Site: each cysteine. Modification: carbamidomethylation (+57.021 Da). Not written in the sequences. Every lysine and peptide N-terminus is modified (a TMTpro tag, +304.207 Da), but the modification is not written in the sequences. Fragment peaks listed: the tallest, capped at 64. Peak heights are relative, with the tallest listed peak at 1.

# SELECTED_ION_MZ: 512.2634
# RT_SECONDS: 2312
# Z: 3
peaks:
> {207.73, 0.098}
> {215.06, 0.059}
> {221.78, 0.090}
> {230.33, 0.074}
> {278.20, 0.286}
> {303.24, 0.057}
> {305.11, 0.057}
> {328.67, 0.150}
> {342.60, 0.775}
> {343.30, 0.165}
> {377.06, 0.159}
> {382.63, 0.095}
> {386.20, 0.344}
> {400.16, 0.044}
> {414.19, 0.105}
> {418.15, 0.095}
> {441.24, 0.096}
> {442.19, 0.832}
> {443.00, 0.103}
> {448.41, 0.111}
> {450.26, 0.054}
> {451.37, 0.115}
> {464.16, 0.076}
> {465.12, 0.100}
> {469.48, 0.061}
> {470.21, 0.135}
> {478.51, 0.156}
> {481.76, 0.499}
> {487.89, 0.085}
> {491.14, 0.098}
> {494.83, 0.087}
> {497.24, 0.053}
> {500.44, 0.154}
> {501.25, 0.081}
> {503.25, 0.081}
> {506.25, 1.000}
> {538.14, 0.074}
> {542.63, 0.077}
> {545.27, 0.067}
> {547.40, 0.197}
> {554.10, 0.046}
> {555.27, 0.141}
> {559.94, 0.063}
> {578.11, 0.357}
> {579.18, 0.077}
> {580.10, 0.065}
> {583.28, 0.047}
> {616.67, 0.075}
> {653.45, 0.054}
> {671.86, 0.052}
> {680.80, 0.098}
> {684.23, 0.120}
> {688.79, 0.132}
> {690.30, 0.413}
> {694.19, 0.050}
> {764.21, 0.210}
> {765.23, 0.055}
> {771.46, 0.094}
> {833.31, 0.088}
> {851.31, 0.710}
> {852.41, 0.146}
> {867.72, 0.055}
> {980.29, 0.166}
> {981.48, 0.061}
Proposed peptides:
1. HLESW[+15.9949]CVQR (35%)
Measured neutral mass: 1533.768 Da
Fragment assignments: {"precursor-H2O^3+": 506.25, "b1": 442.19, "b3^2+": 342.60, "y6": 851.31, "y7-H2O^2+": 481.76, "b4^2+": 386.20, "b2^2+": 278.20, "y5": 764.21, "y8^2+": 547.40, "y7": 980.29, "y6 isotope": 852.41, "b2": 555.27, "b3": 684.23, "a1": 414.19, "b1 isotope": 443.00, "b8^2+": 680.80, "y7^2+": 491.14, "y5^2+": 382.63, "b4": 771.46, "b1^2+": 221.78, "y6-H2O": 833.31, "b7^2+": 616.67, "y7 isotope": 981.48, "y5 isotope": 765.23, "b8-H2O^2+": 671.86}

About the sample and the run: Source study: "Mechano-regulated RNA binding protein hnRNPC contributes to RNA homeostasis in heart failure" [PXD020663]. The specimen is from Homo sapiens. Protease: trypsin. Mass spectrometer: Orbitrap Fusion Lumos. Fragmentation method: CID. The fragment scans are low resolution (about ±0.5 m/z).